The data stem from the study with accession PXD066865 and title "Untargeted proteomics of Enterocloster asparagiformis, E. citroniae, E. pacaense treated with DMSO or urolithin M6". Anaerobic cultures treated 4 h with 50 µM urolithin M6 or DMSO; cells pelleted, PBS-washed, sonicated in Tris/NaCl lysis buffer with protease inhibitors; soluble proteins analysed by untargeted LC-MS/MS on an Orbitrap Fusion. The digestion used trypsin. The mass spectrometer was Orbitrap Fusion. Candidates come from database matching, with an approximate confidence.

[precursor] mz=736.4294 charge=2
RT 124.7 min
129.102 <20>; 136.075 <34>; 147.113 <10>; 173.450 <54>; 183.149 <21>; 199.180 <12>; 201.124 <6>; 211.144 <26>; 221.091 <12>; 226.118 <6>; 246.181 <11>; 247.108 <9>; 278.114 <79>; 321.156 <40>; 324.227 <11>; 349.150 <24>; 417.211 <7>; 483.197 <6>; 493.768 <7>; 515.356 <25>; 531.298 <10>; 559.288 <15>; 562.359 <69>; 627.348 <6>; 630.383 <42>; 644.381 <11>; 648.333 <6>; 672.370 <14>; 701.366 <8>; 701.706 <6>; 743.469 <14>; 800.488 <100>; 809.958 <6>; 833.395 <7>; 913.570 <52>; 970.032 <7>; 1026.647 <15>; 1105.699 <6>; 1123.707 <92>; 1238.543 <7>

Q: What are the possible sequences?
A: YGGAPLLGLN[+0.9840]GLVVK
Posterior probability: 0.99

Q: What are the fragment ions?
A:
y8: 800.49
y11: 1123.71
b3: 278.11
y11^2: 562.36
y9: 913.57
y6: 630.38
a4: 321.16
immonium Y: 136.08
int(PL): 211.14
y5: 515.36
b4: 349.15
int(PL-CO): 183.15
y1-H2O: 129.10
y10: 1026.65
b6: 559.29
b7: 672.37
y7: 743.47
b2: 221.09
y2: 246.18
int(PLL): 324.23
a7: 644.38
y1: 147.11
int(GAP): 226.12

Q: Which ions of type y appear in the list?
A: y1, y2, y5, y6, y7, y8, y9, y10 and y11.

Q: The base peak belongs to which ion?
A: Assignment for m/z 800.488: y8, i.e. the last 8 residues (GLNGLVVK), charge 1+.

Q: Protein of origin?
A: Phosphate acyltransferase (plsX, A0A3E2VH95, Enterocloster citroniae), residues 282 to 296 (shared; other genes: 2).